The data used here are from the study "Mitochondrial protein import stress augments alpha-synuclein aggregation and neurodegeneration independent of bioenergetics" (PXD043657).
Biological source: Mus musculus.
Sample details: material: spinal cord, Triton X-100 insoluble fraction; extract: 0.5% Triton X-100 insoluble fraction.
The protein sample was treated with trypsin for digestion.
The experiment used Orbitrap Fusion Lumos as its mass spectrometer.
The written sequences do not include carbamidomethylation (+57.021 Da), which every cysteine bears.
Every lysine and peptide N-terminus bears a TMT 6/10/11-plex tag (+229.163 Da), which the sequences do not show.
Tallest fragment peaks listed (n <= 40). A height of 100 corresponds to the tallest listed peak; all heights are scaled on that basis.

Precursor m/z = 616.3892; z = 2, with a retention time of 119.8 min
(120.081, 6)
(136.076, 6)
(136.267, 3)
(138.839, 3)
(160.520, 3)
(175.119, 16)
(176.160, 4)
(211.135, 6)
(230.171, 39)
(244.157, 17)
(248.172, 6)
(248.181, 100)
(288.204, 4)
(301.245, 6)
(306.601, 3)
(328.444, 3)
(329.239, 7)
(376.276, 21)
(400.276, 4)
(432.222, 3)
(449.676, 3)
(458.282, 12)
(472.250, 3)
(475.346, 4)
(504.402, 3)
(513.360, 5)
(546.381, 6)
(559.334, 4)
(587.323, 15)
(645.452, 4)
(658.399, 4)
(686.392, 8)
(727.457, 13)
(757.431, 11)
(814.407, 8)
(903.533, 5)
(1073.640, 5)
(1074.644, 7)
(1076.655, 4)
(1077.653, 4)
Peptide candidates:
  VEEVAVK - 0.99
Precursor mass error: +4.0 ppm
Explained intensity: 37%
Cleavages seen: 6 of 6
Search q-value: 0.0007
Protein match: Neurofilament medium polypeptide (Nefm, P08553)
Residues: 586-592
Species: Mus musculus
Observed mass: 1230.764 Da
Fragment matches:
ion	m/z
whole tag	230.17
y1	376.28
b3	587.32
b2	458.28
b5	757.43
b4	686.39
b1	329.24
y3	546.38
a1	301.25
y6	903.53
y2	475.35
a3	559.33
y4	645.45
a4	658.40